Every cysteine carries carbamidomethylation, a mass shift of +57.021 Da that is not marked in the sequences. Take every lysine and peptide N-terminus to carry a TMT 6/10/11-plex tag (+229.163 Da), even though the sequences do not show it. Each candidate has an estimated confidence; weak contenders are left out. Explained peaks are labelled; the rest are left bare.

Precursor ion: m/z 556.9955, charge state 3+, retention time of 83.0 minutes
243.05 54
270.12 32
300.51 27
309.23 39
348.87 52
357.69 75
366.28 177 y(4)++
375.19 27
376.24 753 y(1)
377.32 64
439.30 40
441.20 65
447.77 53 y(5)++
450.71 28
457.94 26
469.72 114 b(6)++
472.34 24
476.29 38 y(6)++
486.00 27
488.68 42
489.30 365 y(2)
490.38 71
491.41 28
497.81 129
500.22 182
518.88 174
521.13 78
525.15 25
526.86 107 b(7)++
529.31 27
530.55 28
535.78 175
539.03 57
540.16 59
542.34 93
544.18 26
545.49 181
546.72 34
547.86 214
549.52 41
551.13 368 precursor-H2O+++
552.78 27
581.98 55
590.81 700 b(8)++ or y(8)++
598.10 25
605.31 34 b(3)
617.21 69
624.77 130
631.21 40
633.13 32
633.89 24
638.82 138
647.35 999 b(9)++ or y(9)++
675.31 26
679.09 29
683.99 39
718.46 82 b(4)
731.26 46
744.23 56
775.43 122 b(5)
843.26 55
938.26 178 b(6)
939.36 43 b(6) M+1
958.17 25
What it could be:
#1 FLDIGYNQLK: very strong
Elemental formula: C73[13C]8H127N15[15N]2O20; Monoisotopic mass: 1667.9652 Da; Error: -0.3 ppm; Matched intensity: 57%; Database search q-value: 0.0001; Organism: Mus musculus; Measured neutral mass: 1667.965 Da; Order taken from the database: F1-D3

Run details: Organism of origin: Mus musculus. Proteolysis was carried out with trypsin. Ion dissociation was performed by CID. Low-resolution MS/MS; allow 0.5 m/z on fragment masses.